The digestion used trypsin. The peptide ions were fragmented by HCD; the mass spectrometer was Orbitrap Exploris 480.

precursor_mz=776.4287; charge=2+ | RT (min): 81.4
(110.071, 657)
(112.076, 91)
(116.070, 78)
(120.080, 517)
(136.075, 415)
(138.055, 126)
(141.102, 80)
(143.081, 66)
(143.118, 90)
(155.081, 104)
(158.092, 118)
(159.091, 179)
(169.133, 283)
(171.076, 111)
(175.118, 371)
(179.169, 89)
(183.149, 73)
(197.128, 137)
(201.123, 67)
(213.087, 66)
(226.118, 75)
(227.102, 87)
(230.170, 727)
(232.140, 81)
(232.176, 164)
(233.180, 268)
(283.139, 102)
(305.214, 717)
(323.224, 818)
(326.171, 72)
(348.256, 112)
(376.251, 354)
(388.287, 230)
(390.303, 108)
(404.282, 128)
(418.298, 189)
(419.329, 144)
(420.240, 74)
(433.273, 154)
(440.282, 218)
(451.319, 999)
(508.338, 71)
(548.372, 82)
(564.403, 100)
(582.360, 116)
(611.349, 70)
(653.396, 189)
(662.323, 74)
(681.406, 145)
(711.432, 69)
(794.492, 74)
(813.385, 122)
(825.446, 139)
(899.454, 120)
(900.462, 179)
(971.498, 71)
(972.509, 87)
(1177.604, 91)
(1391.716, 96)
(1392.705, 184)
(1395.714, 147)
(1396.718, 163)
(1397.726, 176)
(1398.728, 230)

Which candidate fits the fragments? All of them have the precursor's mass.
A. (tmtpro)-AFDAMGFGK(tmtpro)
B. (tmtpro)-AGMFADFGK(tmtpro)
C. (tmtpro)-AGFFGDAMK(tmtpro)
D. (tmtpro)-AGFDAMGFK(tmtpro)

Option C.

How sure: 99%
Peak labels: 120.080 -> immonium F, 305.214 -> whole tag, 348.256 -> a1, 376.251 -> b1, 433.273 -> b2, 451.319 -> y1, 582.360 -> y2, 653.396 -> y3, 825.446 -> y5, 899.454 -> b6, 972.509 -> y6